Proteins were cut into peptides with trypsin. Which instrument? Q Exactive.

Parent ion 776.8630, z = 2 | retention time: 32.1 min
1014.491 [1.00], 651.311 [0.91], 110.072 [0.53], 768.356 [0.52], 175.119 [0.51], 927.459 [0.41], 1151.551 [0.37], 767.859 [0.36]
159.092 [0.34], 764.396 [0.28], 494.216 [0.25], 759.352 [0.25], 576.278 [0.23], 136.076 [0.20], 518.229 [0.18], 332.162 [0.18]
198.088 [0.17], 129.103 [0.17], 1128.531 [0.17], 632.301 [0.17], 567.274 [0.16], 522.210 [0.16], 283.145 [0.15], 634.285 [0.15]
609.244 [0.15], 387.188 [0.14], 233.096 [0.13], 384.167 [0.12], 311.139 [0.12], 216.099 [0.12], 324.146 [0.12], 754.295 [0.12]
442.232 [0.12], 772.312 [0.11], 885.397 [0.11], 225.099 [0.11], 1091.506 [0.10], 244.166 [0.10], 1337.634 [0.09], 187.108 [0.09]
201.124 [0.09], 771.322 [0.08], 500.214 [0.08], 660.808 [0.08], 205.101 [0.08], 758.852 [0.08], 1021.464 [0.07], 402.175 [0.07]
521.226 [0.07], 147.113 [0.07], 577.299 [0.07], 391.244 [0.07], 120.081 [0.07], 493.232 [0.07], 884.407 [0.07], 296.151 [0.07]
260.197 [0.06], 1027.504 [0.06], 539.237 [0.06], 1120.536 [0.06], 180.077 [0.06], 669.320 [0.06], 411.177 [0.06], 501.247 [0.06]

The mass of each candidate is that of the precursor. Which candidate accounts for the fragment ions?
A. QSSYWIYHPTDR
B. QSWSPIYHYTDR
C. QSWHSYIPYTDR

QSWHSYIPYTDR, choice C. Series b and y, matched ions: 5 for A, 8 for B and 13 for C.

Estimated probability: 99%
Peaks accounted for: y8 1014.491; y5 651.311; imm(H) 110.072; precursor-NH3++ 768.356; y1 175.119; y7 927.459; y9 1151.551; precursor-H2O++ 767.859; imm(W) 159.092; y6 764.396; y9++ 576.278; imm(Y) 136.076; b2-H2O 198.088; b10++ 632.301; y9-H2O++ 567.274; b4-NH3 522.210; y5-NH3 634.285; b5-NH3 609.244; b3-H2O 384.167; b2 216.099; internal-WH 324.146; b6-NH3 772.312; b7-NH3 885.397; internal-HS 225.099; y10 1337.634; b6-H2O 771.322; y10-NH3++ 660.808; b3 402.175; b4-H2O 521.226; b7-H2O 884.407; internal-WH-CO 296.151; b4 539.237; y10++ 669.320; internal-SWH 411.177; internal-HSYI 501.247